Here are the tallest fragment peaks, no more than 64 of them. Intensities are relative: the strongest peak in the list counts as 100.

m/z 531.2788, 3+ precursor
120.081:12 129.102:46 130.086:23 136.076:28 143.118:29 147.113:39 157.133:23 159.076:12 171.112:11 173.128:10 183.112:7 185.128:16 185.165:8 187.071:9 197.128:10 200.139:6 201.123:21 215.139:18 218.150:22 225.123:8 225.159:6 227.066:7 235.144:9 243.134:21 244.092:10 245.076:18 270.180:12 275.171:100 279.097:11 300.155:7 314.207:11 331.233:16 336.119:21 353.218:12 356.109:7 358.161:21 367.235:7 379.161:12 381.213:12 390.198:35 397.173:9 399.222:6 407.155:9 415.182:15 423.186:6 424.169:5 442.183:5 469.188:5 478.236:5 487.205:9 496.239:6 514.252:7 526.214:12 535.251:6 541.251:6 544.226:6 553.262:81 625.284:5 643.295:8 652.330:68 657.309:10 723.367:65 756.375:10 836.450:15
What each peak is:
129.102 → y1-H2O
130.086 → y1-NH3
136.076 → immonium Y
143.118 → LG-CO internal
147.113 → y1
157.133 → LA-CO internal
171.112 → LG internal
185.128 → LA internal
200.139 → y2-H2O
201.123 → y2-NH3
215.139 → a2
218.150 → y2
225.123 → b2-H2O
227.066 → ED-H2O internal
243.134 → b2
244.092 → DGA internal
245.076 → ED internal
270.180 → LGV internal
275.171 → y3
279.097 → YD internal
300.155 → ELG internal
336.119 → YDG internal
358.161 → b3
390.198 → y4
399.222 → ELGV internal
407.155 → YDGA internal
415.182 → DELG internal
469.188 → b4-H2O
487.205 → b4
535.251 → y5-H2O
553.262 → y5
652.330 → y6
657.309 → b6
723.367 → y7
756.375 → b7
836.450 → y8
Peptide call: IEDELGVLAVYDGAK - 99%
Matched intensity: 78%
Cleavages seen: 12 of 14
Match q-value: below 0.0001
Protein: Enolase (eno, A0A0B6AWN1)

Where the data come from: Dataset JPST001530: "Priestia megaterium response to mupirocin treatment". The sample was taken from Priestia megaterium NBRC 15308 = ATCC 14581. Sample details: strain: NBRC 15308 (ATCC 14581). Proteolytic enzyme: trypsin. Which instrument? Q Exactive.